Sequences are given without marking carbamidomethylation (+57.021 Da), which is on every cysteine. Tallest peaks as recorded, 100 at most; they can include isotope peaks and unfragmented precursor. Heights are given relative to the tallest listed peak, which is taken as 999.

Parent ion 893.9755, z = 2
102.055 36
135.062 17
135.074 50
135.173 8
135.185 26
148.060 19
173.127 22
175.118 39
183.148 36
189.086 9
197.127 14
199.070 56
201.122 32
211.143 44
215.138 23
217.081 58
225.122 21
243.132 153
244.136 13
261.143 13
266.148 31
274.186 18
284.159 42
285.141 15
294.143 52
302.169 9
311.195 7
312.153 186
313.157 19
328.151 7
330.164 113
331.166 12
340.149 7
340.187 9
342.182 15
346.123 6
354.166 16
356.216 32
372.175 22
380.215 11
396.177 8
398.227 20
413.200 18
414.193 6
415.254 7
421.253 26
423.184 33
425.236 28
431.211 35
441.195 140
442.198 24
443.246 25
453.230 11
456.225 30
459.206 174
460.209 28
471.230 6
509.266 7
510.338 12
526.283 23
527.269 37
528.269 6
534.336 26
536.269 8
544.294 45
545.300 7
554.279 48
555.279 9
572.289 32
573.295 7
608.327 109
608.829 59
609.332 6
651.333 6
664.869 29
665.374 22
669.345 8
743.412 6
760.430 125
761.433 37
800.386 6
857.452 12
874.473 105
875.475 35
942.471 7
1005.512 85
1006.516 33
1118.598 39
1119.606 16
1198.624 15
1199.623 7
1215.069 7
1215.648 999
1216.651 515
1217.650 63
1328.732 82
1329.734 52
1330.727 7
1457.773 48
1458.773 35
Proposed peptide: ESIELPLMNPELFVR
Chance of being right: 99%
Modifications: none
Theoretical neutral mass: 1785.9335 Da
Intensity explained: 87%
Cleavages seen: 12 of 14
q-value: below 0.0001
Ion assignments: 102.055 = a1, 173.127 = int(SI-CO), 175.118 = y1, 183.148 = int(LP-CO), 189.086 = a2, 199.070 = b2-H2O, 201.122 = int(SI), 211.143 = int(LP), 215.138 = int(IE-CO), 217.081 = b2, 225.122 = int(IE-H2O), 243.132 = int(IE), 244.136 = int(IE) 13C, 274.186 = y2, 302.169 = a3, 312.153 = b3-H2O, 313.157 = b3-H2O 13C, 330.164 = b3, 331.166 = b3 13C, 340.187 = int(ELP), 342.182 = int(PLM), 356.216 = int(IEL), 421.253 = y3, 431.211 = a4, 441.195 = b4-H2O, 442.198 = b4-H2O 13C, 443.246 = int(SIEL), 456.225 = int(PLMN), 459.206 = b4, 460.209 = b4 13C, 534.336 = y4, 544.294 = a5, 545.300 = a5 13C, 554.279 = b5-H2O, 555.279 = b5-H2O 13C, 572.289 = b5, 573.295 = b5 13C, 608.327 = y10 2+, 608.829 = y10 2+ 13C, 609.332 = y10 2+ 13C2, 651.333 = b6-H2O, 664.869 = y11 2+, 665.374 = y11 2+ 13C, 669.345 = b6, 760.430 = y6, 761.433 = y6 13C, 857.452 = y7-NH3, 874.473 = y7, 875.475 = y7 13C, 1005.512 = y8, 1006.516 = y8 13C, 1118.598 = y9, 1119.606 = y9 13C, 1198.624 = y10-NH3, 1199.623 = y10-NH3 13C, 1215.648 = y10, 1216.651 = y10 13C, 1217.650 = y10 13C2, 1328.732 = y11, 1329.734 = y11 13C, 1330.727 = y11 13C2, 1457.773 = y12, 1458.773 = y12 13C

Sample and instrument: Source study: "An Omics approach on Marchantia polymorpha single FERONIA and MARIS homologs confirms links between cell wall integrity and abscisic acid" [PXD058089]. The sample was obtained from Marchantia polymorpha. Protease used: trypsin. The spectra come from Q Exactive Plus, and fragmentation was by HCD.